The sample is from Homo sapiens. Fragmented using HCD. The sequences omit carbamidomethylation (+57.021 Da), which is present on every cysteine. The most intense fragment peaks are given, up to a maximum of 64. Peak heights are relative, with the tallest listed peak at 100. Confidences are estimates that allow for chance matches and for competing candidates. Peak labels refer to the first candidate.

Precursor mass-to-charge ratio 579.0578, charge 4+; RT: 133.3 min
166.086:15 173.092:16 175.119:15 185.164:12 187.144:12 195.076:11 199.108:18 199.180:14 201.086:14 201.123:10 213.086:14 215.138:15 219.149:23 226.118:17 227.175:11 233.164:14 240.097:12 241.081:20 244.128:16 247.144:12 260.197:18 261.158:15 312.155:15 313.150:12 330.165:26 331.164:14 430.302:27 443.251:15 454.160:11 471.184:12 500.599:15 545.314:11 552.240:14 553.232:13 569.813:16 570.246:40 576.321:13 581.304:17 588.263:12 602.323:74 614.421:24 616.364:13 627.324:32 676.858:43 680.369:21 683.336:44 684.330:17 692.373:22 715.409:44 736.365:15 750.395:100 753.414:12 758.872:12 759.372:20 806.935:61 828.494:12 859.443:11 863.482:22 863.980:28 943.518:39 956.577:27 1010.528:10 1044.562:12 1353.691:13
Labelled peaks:
* 187.14 = y(3)^2
* 199.18 = internal II-CO
* 219.15 = internal FV-CO
* 227.18 = internal II
* 233.16 = internal IF-CO
* 240.10 = b(2)-H2O
* 241.08 = b(2)-NH3
* 244.13 = internal DK
* 247.14 = internal FV
* 260.20 = y(2)
* 261.16 = internal IF
* 430.30 = y(4)
* 471.18 = b(5)-H2O
* 500.60 = y(13)^3
* 569.81 = y(10)^2
* 570.25 = b(6)-H2O
* 588.26 = b(6)
* 616.36 = y(6)
* 627.32 = y(11)^2
* 676.86 = y(12)^2
* 683.34 = b(7)-H2O
* 750.40 = y(13)^2
* 753.41 = y(7)
* 806.94 = y(14)^2
* 863.48 = y(15)^2
* 863.98 = y(15)^2+i
* 1010.53 = y(9)
Peptide call: QESGSVIIFVDKQEHADGLLK
Confidence: almost certain
Alternative assignments: none
Mods: none; Calculated mass: 2312.2012 Da; Precursor error: +0.4 ppm; Protein match: Probable ATP-dependent RNA helicase DDX46 (DDX46, Q7L014); Residues: 617-637; Organism: Homo sapiens; Neutral mass: 2312.202 Da; Order taken from the database: Q1-V6, Q13-E14, A16-D17, L20-K21